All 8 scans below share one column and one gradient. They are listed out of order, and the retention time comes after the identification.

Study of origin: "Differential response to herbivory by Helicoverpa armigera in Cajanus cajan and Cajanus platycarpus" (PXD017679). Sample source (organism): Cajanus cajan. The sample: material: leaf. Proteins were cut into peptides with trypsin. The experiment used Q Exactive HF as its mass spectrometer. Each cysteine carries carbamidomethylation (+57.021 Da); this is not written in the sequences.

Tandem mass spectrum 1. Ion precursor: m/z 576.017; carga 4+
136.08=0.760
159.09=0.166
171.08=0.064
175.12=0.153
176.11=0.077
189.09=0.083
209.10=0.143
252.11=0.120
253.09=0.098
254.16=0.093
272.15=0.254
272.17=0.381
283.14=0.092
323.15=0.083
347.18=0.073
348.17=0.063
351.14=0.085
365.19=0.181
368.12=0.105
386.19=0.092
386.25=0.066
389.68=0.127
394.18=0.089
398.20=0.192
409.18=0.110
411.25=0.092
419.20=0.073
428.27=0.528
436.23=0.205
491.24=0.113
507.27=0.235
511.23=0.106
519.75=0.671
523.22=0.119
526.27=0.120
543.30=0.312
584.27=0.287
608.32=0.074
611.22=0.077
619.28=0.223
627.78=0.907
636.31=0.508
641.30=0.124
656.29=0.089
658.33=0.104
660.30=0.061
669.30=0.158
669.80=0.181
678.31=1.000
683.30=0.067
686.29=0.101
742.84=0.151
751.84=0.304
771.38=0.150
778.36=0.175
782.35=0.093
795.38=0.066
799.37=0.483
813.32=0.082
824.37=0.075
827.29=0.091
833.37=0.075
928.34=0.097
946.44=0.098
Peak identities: y1 +R = 175.12 | y2 +P = 272.17 | y3 +R = 428.27 | y4 +D = 543.30 | y4²⁺ = 272.15 | y5 +D = 658.33 | y6 +H = 795.38 | y6²⁺ = 398.20 | y7²⁺ +W = 491.24 | y8²⁺ +G = 519.75 | y9²⁺ +E = 584.27 | y10²⁺ +S = 627.78 | y11²⁺ +T = 678.31 | y12²⁺ +F = 751.84 | y13²⁺ +Y = 833.37 | b3 +LNH = 365.19 | b4 +A = 436.23 | b5 +A = 507.27 | b6 +E = 636.31 | b7 +Y = 799.37 | b8 +F = 946.44 | y2-H2O = 254.16 | y3-NH3 = 411.25 | y4-NH3 = 526.27 | y5-NH3 = 641.30 | y6-NH3 = 778.36 | y6-NH3²⁺ = 389.68 | y8-NH3²⁺ = 511.23 | y11-H2O²⁺ = 669.30 | y11-NH3²⁺ = 669.80 | y12-H2O²⁺ = 742.84 | y13-H2O²⁺ = 824.37 | b3-H2O = 347.18 | b3-NH3 = 348.17 | b4-NH3 = 419.20 | b7-NH3 = 782.35 | a6 = 608.32 | a7 = 771.38 | internal TS-H2O = 171.08 | internal TS = 189.09 | internal HA = 209.10 | internal NH = 252.11 | internal HD = 253.09 | internal NHA = 323.15 | internal HDD = 368.12 | internal NHAA = 394.18 | internal HAAE = 409.18 | immonium Y = 136.08 | immonium W = 159.09
Likeliest peptide: LNHAAEYFTSEGWHDDRPR (confidence 99%)
Retention time: 52.0 min

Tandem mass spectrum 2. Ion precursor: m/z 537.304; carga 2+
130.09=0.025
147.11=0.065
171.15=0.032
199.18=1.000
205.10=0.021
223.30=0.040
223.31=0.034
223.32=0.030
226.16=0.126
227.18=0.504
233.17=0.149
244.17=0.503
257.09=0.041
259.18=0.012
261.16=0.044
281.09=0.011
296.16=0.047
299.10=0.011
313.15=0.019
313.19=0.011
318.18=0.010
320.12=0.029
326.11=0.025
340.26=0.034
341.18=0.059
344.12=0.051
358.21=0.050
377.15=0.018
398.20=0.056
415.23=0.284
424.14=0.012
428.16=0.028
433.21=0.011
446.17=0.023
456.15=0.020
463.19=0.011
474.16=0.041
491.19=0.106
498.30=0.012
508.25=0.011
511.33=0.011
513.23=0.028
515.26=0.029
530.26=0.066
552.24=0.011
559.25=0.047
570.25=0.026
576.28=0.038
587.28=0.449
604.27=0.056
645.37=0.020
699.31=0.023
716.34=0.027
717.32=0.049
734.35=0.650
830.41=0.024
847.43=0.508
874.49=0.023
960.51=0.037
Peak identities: y1 +K = 147.11 | y2 +P = 244.17 | y3 +N = 358.21 | y4 +G = 415.23 | y5 +D = 530.26 | y6 +G = 587.28 | y7 +F = 734.35 | y8 +I = 847.43 | y9 +I = 960.51 | b2 +LI = 227.18 | b3 +I = 340.26 | y1-NH3 = 130.09 | y2-H2O = 226.16 | y3-NH3 = 341.18 | y4-NH3 = 398.20 | y5-NH3 = 513.23 | y6-NH3 = 570.25 | y7-H2O = 716.34 | y7-NH3 = 717.32 | y8-NH3 = 830.41 | a2 = 199.18 | internal FG = 205.10 | internal IF-CO = 233.17 | internal IF = 261.16 | internal IFG = 318.18 | internal FGD = 320.12 | internal GDGN = 344.12 | internal FGDG = 377.15 | internal IFGD = 433.21
Likeliest peptide: LIIFGDGNPK (confidence 99%)
Retention time: 69.3 min

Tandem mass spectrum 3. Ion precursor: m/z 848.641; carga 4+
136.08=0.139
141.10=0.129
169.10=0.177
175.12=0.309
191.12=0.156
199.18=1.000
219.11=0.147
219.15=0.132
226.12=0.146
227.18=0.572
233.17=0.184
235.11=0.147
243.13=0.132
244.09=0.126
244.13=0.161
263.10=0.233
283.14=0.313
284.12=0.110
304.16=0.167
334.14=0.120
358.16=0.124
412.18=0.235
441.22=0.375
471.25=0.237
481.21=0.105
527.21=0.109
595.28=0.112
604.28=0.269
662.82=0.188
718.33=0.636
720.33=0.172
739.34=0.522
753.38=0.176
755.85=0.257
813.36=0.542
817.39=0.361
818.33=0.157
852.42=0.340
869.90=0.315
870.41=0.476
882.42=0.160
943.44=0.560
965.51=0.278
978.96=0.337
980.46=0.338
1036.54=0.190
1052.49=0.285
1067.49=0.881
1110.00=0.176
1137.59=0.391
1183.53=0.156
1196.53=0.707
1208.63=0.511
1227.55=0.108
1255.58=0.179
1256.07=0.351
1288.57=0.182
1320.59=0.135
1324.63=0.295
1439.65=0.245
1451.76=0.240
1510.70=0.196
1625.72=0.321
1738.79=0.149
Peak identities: y1 +R = 175.12 | y2 +E = 304.16 | y3 +H = 441.22 | y4 +Y = 604.28 | y5 +N = 718.33 | y6 +V = 817.39 | y7 +Y = 980.46 | y8 +S = 1067.49 | y9 +E = 1196.53 | y10 +K = 1324.63 | y10²⁺ = 662.82 | y11 +D = 1439.65 | y11²⁺ = 720.33 | y12 +A = 1510.70 | y12²⁺ = 755.85 | y13 +D = 1625.72 | y13²⁺ = 813.36 | y14 +I = 1738.79 | y14²⁺ = 869.90 | y15²⁺ +F = 943.44 | y16²⁺ +A = 978.96 | y17²⁺ +F = 1052.49 | y18²⁺ +D = 1110.00 | y19²⁺ +F = 1183.53 | y21²⁺ +GS = 1255.58 | b2 +LL = 227.18 | b4 +ED = 471.25 | b7 +PAN = 753.38 | b8 +E = 882.42 | b12 = 1288.57 | a2 = 199.18 | internal PA-CO = 141.10 | internal PA = 169.10 | internal FA-CO = 191.12 | internal FA = 219.11 | internal SF = 235.11 | internal LE = 243.13 | internal NE = 244.09 | internal DK = 244.13 | internal FD = 263.10 | internal PAN = 283.14 | internal DPA = 284.12 | internal DFA = 334.14 | internal LED = 358.16 | internal PANE = 412.18 | internal FDFA = 481.21 | immonium Y = 136.08 | y14²⁺ iso1 = 870.41
Likeliest peptide: LLEDPANEGSFDFAFIDADKESYVNYHER (confidence 99%)
Probably co-isolated: FVSGVATALLGSGEFSR (2+, m/z 849.45): y5 = 595.28 | y7 = 739.34 | y8 = 852.42 | y9 = 965.51 | y10 = 1036.54 | y11 = 1137.59 | y12 = 1208.63
Retention time: 92.3 min

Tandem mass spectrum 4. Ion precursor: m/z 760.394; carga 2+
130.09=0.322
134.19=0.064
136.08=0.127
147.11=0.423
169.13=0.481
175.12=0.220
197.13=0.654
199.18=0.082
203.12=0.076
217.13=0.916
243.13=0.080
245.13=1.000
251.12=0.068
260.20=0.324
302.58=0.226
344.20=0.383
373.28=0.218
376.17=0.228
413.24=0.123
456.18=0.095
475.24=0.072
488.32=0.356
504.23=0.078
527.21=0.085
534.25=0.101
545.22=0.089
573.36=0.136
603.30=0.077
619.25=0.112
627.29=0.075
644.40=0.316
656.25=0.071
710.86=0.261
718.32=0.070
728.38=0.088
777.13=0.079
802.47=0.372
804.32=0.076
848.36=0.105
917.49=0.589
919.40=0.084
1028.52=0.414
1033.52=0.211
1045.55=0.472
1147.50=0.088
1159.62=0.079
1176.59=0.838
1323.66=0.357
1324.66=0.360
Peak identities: y1 +K = 147.11 | y2 +L = 260.20 | y3 +L = 373.28 | y5 +AE = 573.36 | y6 +A = 644.40 | y8 +SA = 802.47 | y9 +D = 917.49 | y10 +Q = 1045.55 | y11 +M = 1176.59 | y12 +F = 1323.66 | y13²⁺ +P = 710.86 | b2 +VP = 197.13 | b3 +F = 344.20 | b4 +M = 475.24 | b5 +Q = 603.30 | b6 +D = 718.32 | b11 = 1147.50 | y1-NH3 = 130.09 | y10-NH3 = 1028.52 | a2 = 169.13 | internal PF-CO = 217.13 | internal EL = 243.13 | internal PF = 245.13 | internal PFM = 376.17 | internal PFMQ = 504.23 | internal PFMQD = 619.25 | y12 iso1 = 1324.66
Likeliest peptide: VPFMQDSAAAELLK (confidence 99%)
Retention time: 88.0 min

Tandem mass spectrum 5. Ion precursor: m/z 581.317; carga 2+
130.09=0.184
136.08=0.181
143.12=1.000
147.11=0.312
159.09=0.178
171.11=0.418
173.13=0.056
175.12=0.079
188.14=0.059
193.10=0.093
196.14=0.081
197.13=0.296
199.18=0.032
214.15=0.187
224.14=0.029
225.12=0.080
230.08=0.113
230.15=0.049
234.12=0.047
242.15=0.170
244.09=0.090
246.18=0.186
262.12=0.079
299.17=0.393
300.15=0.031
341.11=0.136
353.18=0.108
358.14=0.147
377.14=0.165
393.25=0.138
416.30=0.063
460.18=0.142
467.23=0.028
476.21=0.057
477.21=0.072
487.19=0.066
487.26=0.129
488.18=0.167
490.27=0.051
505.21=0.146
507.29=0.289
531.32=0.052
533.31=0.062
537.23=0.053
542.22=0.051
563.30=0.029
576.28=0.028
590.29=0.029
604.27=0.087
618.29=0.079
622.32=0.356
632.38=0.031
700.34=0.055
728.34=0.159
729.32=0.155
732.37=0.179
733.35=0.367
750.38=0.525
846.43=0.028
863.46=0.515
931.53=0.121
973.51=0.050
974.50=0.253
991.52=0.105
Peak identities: y1 +K = 147.11 | y2 +V = 246.18 | y3 +F = 393.25 | y4 +N = 507.29 | y5 +D = 622.32 | y6 +Q = 750.38 | y7 +I = 863.46 | y8 +Q = 991.52 | b2 +GL = 171.11 | b3 +Q = 299.17 | y1-NH3 = 130.09 | y4-NH3 = 490.27 | y6-H2O = 732.37 | y6-NH3 = 733.35 | y7-NH3 = 846.43 | y8-H2O = 973.51 | y8-NH3 = 974.50 | y8-H2O²⁺ = 487.26 | a2 = 143.12 | internal LQ-CO = 214.15 | internal DN = 230.08 | internal NF-CO = 234.12 | internal LQ = 242.15 | internal QD = 244.09 | internal NF = 262.12 | internal QDN = 358.14 | internal DNF = 377.14 | internal DNFV = 476.21 | internal QDNF = 505.21
Likeliest peptide: GLQIQDNFVK (confidence 99%)
Retention time: 65.4 min

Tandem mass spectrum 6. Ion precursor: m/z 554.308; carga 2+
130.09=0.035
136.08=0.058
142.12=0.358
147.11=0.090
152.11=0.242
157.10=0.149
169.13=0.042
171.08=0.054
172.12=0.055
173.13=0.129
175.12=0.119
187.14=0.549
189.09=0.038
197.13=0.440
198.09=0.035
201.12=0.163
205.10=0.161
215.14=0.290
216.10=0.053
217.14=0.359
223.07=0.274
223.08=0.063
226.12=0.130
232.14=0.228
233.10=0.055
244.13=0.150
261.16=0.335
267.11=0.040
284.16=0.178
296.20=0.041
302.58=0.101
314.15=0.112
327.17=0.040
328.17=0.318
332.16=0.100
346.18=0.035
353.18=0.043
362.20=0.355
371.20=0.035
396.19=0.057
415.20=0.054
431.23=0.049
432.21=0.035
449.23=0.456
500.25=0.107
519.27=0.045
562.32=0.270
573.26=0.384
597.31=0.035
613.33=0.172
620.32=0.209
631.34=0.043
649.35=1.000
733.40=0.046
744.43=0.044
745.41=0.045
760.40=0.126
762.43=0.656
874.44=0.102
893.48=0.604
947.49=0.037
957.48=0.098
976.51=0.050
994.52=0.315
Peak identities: y1 +K = 147.11 | y2 +N = 261.16 | y3 +T = 362.20 | y4 +S = 449.23 | y5 +L = 562.32 | y6 +S = 649.35 | y7 +L = 762.43 | y8 +M = 893.48 | y9 +T = 994.52 | b2 +LT = 215.14 | b3 +M = 346.18 | y1-NH3 = 130.09 | y2-NH3 = 244.13 | y4-H2O = 431.23 | y4-NH3 = 432.21 | y6-H2O = 631.34 | y7-H2O = 744.43 | y7-NH3 = 745.41 | y9-H2O = 976.51 | b2-H2O = 197.13 | b3-H2O = 328.17 | a2 = 187.14 | internal ST-H2O = 171.08 | internal LS-CO = 173.13 | internal ST = 189.09 | internal TN-H2O = 198.09 | internal LS = 201.12 | internal TM-CO = 205.10 | internal TN = 216.10 | internal TM = 233.10 | internal MLS-H2O = 314.15 | internal MLS = 332.16
Likeliest peptide: LTMLSLSTNK (confidence 99%)
Retention time: 67.1 min

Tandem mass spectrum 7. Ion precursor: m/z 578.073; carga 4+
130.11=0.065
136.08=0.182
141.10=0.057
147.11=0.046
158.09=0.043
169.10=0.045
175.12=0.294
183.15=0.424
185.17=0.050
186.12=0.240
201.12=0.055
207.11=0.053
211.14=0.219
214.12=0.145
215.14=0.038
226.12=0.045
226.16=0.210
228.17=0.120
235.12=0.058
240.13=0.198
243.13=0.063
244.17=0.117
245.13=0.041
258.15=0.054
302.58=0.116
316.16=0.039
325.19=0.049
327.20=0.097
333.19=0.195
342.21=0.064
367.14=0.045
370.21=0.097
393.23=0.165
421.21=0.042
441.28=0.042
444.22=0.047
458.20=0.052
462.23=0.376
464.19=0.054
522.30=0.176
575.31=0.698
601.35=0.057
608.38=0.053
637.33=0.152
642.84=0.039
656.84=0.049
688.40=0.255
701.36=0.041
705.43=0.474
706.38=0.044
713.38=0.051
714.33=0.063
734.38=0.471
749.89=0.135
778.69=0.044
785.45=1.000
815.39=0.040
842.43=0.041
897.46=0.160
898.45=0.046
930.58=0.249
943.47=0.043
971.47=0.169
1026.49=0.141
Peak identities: y1 +R = 175.12 | y3 +AS = 333.19 | y4 +E = 462.23 | y5 +I = 575.31 | y6 +L = 688.40 | y7 +P = 785.45 | y7²⁺ = 393.23 | y12²⁺ = 701.36 | y13²⁺ +P = 749.89 | b2 +VK = 228.17 | b3 +N = 342.21 | b4 +V = 441.28 | b12²⁺ = 706.38 | y1-NH3 = 158.09 | y2-NH3 = 245.13 | y3-NH3 = 316.16 | y4-H2O = 444.22 | b2-NH3 = 211.14 | b3-NH3 = 325.19 | internal NV-CO = 186.12 | internal NV = 214.12 | internal IE-CO = 215.14 | internal KP = 226.16 | internal PH = 235.12 | internal EK-H2O = 240.13 | internal IE = 243.13 | internal EK = 258.15 | internal NVI = 327.20 | internal HND = 367.14 | internal PHND = 464.19 | internal PHNDHL = 714.33
Likeliest peptide: VKNVIEKPHNDHLPLIEASR (confidence 99%)
Retention time: 49.9 min

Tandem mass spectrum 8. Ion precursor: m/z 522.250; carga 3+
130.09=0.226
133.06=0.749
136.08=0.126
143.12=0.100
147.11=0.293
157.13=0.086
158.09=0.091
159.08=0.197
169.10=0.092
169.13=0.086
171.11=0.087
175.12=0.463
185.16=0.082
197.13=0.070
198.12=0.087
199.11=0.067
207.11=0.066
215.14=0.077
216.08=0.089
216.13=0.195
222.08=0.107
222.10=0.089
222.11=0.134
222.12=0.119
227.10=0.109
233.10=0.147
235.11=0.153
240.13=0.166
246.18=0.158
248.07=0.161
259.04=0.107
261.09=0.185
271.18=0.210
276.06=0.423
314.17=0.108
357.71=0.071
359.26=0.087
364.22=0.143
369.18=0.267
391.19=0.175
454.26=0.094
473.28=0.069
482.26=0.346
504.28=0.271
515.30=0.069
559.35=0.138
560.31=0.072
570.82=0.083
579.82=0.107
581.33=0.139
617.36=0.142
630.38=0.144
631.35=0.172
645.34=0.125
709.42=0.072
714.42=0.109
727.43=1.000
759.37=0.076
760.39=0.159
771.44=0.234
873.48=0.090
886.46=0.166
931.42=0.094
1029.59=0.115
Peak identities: y1 +K = 147.11 | y2 +V = 246.18 | y3 +L = 359.26 | y5 +AE = 559.35 | y6 +A = 630.38 | y7 +P = 727.43 | y7²⁺ = 364.22 | y10 +SSK = 1029.59 | y10²⁺ = 515.30 | y11²⁺ +E = 579.82 | y12²⁺ +M = 645.34 | b2 +DC = 276.06 | y1-NH3 = 130.09 | y7-H2O = 709.42 | y11-H2O²⁺ = 570.82 | a2 = 248.07 | internal PAA = 240.13 | internal AEL = 314.17 | internal PAAE = 369.18 | internal PAAEL = 482.26 | internal PAAELV = 581.33
Likeliest peptide: DCMESSKPAAELVK (confidence 99%)
Retention time: 43.0 min